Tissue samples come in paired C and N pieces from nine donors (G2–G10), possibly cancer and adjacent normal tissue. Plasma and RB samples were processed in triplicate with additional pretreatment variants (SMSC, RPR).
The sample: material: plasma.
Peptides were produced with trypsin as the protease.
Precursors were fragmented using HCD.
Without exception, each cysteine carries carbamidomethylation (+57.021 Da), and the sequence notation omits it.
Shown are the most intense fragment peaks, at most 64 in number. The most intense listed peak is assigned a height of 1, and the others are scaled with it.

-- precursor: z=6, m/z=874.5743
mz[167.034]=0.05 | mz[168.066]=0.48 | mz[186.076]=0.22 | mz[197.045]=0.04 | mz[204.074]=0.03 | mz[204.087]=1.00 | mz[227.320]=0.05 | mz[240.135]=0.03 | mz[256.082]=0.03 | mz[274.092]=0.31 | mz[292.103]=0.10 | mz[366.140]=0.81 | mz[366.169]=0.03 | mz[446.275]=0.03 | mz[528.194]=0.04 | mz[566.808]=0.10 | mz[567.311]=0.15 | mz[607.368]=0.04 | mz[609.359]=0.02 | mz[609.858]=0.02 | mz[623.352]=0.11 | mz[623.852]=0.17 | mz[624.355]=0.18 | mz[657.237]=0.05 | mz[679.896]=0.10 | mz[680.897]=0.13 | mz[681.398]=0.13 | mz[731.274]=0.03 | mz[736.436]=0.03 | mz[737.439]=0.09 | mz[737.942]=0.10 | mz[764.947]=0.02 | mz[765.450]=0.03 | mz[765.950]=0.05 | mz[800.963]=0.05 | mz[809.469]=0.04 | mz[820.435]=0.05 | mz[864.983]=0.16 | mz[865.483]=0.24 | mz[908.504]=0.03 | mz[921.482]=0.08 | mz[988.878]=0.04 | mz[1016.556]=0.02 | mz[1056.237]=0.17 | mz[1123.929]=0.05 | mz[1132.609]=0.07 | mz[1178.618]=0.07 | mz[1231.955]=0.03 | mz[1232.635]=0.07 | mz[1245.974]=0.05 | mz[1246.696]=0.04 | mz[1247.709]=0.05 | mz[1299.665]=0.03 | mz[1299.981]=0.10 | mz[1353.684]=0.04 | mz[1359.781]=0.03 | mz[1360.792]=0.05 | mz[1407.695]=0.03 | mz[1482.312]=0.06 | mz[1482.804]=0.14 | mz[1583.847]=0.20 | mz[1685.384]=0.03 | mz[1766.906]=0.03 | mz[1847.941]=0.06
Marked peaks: y4 = 446.275, y7 = 820.435, y8 = 921.482, b5 = 607.368, b10 = 1132.609, b10^2 = 566.808, b11^2 = 623.352, b12^2 = 679.896, b13^2 = 736.436, b14^2 = 764.947, b17^2 = 908.504, y9-H2O = 1016.556, ox HexNAc-2H2O = 168.066, ox HexNAc-H2O = 186.076, ox HexNAc = 204.087, ox NeuAc-H2O = 274.092, ox NeuAc = 292.103, ox HexHexNAc = 366.140, ox Hex2HexNAc = 528.194, ox HexHexNAcNeuAc = 657.237, Y1^3 = 1056.237, Y2^3 = 1123.929, Y4^3 = 1231.955, Y0^2 = 1482.312, Y1^2 = 1583.847, Y2^2 = 1685.384, b11^2 isotope = 623.852, b11^2 2nd isotope = 624.355, b14^2 isotope = 765.450, b14^2 2nd isotope = 765.950, Y0^2 isotope = 1482.804
Proposed peptide: LSLHRPALEDLLLGSEAN[Glycan:HexNAc5Hex6NeuAc1]LTCTLTGLR (confidence 90%)
Calculated monoisotopic mass: 5241.4002 Da
Bonds covered: 10 of 26
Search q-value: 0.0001
Observed mass: 5241.402 Da
Residues whose order the peaks leave open: L1-R5, P6-D10, S15-A17, N18-L19, C21-L23, T24-R27